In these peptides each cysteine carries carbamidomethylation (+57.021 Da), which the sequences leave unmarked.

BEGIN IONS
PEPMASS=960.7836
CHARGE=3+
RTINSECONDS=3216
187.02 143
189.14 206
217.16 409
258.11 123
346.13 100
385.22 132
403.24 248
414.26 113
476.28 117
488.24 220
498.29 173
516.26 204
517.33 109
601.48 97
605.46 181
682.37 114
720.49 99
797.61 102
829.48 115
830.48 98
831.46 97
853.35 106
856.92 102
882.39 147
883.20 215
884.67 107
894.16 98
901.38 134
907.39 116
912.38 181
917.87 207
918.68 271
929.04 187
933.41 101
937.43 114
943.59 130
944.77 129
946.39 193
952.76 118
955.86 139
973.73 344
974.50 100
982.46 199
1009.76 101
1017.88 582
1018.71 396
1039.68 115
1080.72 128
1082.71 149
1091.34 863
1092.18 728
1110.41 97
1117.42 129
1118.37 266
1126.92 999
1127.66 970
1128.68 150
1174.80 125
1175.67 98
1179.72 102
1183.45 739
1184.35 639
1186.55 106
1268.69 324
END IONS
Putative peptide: SEEGLLAFAQASGSHSETTEKDETVEK - 99%
Mods: none
Elemental formula: C120H190N32O50
Error: -0.7 ppm
Backbone bonds with an ion: 15 of 26
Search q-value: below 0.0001
Protein match: Uncharacterized protein (TGRH88_057940, A0A7J6JV72)
Measured neutral mass: 2879.329 Da
Residues the ladder does not order: S1-E2, A9-Q10, S12-E17, E20-K21, T24-E26
Marked peaks: 476.28 y4, 605.46 y5, 720.49 y6, 1179.72 y10, 882.39 y16^2+, 917.87 y17^2+, 1017.88 y19^2+, 1091.34 y20^2+, 1126.92 y21^2+, 1183.45 y22^2+, 217.16 b2, 346.13 b3, 403.24 b4, 516.26 b5, 952.76 b19^2+, 912.38 b26^3+, 385.22 b4-H2O, 498.29 b5-H2O, 682.37 b7-H2O, 829.48 b8-H2O, 943.59 b19-H2O^2+, 189.14 a2

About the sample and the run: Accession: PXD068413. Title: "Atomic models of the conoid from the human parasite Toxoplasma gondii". The material is from Toxoplasma gondii. Digestion enzyme: trypsin. The mass spectrometer was Orbitrap Eclipse. Fragment tolerance: 0.5 m/z.